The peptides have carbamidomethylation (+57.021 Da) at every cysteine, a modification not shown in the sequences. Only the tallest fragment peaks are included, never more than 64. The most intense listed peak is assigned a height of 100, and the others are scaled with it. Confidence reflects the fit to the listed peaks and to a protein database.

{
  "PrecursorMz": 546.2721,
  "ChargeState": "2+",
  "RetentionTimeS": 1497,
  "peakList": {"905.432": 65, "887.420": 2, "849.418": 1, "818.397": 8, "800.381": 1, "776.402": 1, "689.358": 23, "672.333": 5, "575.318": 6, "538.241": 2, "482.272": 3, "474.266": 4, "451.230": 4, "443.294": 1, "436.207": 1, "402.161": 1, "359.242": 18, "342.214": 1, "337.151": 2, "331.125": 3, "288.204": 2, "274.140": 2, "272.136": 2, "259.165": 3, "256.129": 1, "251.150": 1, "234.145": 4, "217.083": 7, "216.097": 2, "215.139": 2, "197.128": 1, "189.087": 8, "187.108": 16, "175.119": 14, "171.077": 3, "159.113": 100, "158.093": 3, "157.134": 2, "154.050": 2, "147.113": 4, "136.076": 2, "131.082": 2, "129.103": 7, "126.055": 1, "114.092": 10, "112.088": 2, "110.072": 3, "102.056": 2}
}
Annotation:
102.06  immonium E
112.09  immonium R-NH3
158.09  y1-NH3
159.11  a2
175.12  y1
187.11  b2
189.09  SE-CO internal
216.10  NT internal
217.08  SE internal
256.13  b3-H2O
274.14  b3
288.20  y2
331.13  SEN internal
342.21  y3-NH3
359.24  y3
402.16  NTDA internal
474.27  y4
575.32  y5
672.33  y6-NH3
689.36  y6
818.40  y7
887.42  y8-H2O
905.43  y8
Top hit: SVSENTDALR [confident]
Formula: C43H74N14O19
Calculated mass: 1090.5255 Da
Precursor mass error: +3.8 ppm
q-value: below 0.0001
Measured neutral mass: 1090.530 Da
Order not fixed by the main ion series: S1-V2

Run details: Recorded for this sample: material: cell pellet. The peptides result from digestion with trypsin. Spectra were acquired on Q Exactive.